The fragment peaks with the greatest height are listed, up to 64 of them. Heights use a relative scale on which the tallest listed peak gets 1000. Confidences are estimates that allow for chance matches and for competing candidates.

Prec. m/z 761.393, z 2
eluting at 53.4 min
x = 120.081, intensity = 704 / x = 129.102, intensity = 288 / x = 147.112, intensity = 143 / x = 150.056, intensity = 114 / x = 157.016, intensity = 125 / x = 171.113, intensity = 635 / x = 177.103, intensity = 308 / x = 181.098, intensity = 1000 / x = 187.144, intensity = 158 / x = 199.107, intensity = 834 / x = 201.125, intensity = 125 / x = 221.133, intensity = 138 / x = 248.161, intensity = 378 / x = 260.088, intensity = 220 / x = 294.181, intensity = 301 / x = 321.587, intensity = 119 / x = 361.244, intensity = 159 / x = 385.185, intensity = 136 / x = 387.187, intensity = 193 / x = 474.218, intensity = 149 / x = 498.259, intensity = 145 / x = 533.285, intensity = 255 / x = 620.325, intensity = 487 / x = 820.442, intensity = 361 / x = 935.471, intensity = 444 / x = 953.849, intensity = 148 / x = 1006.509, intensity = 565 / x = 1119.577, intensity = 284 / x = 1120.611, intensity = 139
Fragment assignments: 147.112: y_1 +K | 248.161: y_2 +T | 361.244: y_3 +I | 533.285: y_5 +GD | 620.325: y_6 +S | 820.442: y_8 +SI | 935.471: y_9 +D | 1006.509: y_10 +A | 1119.577: y_11 +I | 129.102: y_1-H2O | 385.185: b_4-H2O | 177.103: a_2 | 171.113: PT-CO internal | 181.098: PT-H2O internal | 199.107: PT internal | 201.125: SI internal | 260.088: SGD internal | 387.187: IADS internal | 498.259: PTIAD internal | 120.081: immonium F
Best match: GFPTIADSISGDITK (0.99)
Modified residues: none
Formula: C67H108N16O24
Calculated mass: 1520.7722 Da
Source protein: Uncharacterized protein (IFM60648_03869, A0ABQ1A479)
Position in protein: 85-99

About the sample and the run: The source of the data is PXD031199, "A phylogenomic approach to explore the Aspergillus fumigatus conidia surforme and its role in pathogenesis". Sample details: material: conidial surface peptides (trypsin shaving); medium: potato dextrose agar. Proteolysis: trypsin. The mass spectrometer used for acquisition was Q Exactive HF.